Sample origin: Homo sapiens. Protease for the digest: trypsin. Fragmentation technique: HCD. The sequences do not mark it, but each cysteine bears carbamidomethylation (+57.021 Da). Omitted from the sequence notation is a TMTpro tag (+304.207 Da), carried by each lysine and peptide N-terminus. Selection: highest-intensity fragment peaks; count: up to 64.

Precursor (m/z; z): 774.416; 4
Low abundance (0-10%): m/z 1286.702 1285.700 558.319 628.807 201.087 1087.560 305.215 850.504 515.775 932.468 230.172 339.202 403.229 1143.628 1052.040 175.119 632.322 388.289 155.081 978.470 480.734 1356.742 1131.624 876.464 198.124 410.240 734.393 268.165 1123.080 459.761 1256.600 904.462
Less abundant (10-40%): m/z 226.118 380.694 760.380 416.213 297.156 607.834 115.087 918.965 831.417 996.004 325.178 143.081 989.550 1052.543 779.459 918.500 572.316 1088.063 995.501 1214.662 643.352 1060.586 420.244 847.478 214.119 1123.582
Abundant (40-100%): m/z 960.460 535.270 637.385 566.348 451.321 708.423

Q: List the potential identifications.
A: DDPQAEPQAPGRPTAPGLAAAAAADK (almost certain, 99%)

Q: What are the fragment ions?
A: 451.321 [y1], 566.348 [y2], 637.385 [y3], 708.423 [y4], 779.459 [y5], 850.504 [y6], 420.244 [b1], 535.270 [b2], 632.322 [b3], 760.380 [b4], 831.417 [b5], 960.460 [b6], 1256.600 [b9], 995.501 [b17++], 1052.040 [b18++], 1087.560 [b19++], 1123.080 [b20++], 932.468 [a6], 115.087 [int. AA-CO], 143.081 [int. AA], 155.081 [int. PG], 198.124 [int. PQ-CO], 201.087 [int. AE], 214.119 [int. AAA], 226.118 [int. PQ], 268.165 [int. PGL], 297.156 [int. PQA], 339.202 [int. APGL], 410.240 [int. PGLAA], 305.215 [whole tag], 996.004 [b17++ isotope], 1088.063 [b19++ isotope], 1123.582 [b20++ isotope]

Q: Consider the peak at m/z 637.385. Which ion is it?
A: m/z 637.385 corresponds to y3, i.e. the last 3 residues (ADK), charge 1+.

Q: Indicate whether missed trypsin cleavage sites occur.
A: Missed cleavages: none.

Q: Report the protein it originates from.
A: Protein FAM8A1 (FAM8A1, Q9UBU6), residues 41 to 66.